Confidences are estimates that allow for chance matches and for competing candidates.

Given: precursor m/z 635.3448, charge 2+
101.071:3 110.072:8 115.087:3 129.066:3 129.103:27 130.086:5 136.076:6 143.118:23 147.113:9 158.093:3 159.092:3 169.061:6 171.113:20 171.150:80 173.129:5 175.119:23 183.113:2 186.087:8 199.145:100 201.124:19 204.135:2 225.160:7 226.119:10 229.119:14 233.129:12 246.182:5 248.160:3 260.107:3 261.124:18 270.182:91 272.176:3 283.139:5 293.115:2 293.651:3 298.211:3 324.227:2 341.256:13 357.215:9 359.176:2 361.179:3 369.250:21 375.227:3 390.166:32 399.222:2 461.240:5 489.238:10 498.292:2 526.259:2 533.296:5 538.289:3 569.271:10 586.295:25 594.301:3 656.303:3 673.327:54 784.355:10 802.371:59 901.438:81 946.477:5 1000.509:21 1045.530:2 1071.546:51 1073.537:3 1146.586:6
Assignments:
175.119 y1 +R
361.179 y3 +GE
489.238 y4 +Q
586.295 y5 +P
673.327 y6 +S
802.371 y7 +E
901.438 y8 +V
1000.509 y9 +V
1071.546 y10 +A
199.145 b2 +VV
270.182 b3 +A
369.250 b4 +V
158.093 y1-NH3
569.271 y5-NH3
656.303 y6-NH3
784.355 y7-H2O
171.150 a2
341.256 a4
143.118 VA-CO internal
171.113 VA internal
186.087 QG internal
201.124 VE-CO internal
226.119 PQ internal
229.119 VE internal
283.139 PQG internal
399.222 AVVE internal
101.071 immonium Q
Leading candidate: VVAVVESPQGER (99%)
Chemical formula: C54H92N16O19 | Theoretical neutral mass: 1268.6725 Da | Error: +2.0 ppm | Cleavages seen: 9 of 11 | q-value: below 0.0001 | From protein: Plasma membrane ATPase (pma-1, P07038) | Taxon: Neurospora crassa | Residues whose order the peaks leave open: G10-E11

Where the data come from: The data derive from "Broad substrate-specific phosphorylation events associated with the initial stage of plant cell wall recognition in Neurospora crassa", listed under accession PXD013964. The sample comes from Neurospora crassa. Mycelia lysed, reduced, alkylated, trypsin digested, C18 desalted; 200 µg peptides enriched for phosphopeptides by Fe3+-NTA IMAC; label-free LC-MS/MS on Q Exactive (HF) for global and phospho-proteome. Sample conditions: strain: FGSC 2489; genotype: wild type; medium: Vogel's salts, pre-grown on 2% sucrose; treatment: D-xylose; dose: 2 mM; time: 2 minute. Enzyme used for proteolysis: trypsin.